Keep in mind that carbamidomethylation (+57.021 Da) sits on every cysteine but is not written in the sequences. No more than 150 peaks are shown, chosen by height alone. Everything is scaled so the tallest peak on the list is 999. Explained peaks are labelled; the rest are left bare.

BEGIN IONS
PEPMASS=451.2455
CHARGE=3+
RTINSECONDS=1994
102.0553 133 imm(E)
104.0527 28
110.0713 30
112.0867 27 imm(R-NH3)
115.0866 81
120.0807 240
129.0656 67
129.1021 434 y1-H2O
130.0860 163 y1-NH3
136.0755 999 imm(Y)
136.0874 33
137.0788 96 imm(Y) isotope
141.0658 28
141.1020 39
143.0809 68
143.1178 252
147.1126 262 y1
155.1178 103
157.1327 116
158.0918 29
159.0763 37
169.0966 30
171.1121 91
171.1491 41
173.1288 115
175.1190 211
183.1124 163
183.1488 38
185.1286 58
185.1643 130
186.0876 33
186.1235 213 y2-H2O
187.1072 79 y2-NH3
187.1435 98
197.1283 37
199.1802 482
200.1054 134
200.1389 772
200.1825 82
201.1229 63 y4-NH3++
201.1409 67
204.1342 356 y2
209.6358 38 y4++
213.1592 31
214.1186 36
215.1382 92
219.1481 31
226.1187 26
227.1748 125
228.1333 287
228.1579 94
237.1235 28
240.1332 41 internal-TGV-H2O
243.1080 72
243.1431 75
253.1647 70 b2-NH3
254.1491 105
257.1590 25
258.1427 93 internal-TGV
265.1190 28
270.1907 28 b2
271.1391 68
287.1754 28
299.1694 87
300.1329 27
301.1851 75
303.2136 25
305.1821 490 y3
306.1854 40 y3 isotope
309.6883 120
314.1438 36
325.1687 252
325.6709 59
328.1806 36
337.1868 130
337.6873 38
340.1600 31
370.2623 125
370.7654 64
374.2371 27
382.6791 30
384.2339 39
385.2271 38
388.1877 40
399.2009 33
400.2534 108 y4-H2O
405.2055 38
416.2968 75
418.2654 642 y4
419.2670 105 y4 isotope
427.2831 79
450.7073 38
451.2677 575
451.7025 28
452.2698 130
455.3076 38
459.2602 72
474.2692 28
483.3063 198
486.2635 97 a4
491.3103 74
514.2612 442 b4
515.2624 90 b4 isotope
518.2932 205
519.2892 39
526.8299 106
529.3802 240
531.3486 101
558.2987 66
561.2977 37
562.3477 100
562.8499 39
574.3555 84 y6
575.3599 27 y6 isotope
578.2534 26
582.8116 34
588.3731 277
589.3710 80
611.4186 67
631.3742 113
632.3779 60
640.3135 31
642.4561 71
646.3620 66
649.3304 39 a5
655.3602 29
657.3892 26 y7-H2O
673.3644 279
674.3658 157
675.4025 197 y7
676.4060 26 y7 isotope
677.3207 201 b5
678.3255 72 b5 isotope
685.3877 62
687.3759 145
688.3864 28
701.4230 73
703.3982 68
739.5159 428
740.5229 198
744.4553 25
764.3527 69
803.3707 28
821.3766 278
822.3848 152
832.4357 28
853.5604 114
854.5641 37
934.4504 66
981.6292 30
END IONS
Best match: IRN[+0.9840]EYTGVLTGK, 85%
Chemical formula: C59H98N16O20; Calculated monoisotopic mass: 1350.7143 Da; Error: +0.3 ppm; Backbone bonds with an ion: 8 of 11; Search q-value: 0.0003; Order not shown by the fragments: I1-R2, N3-E4, G7-V8

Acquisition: Proteolytic enzyme: trypsin.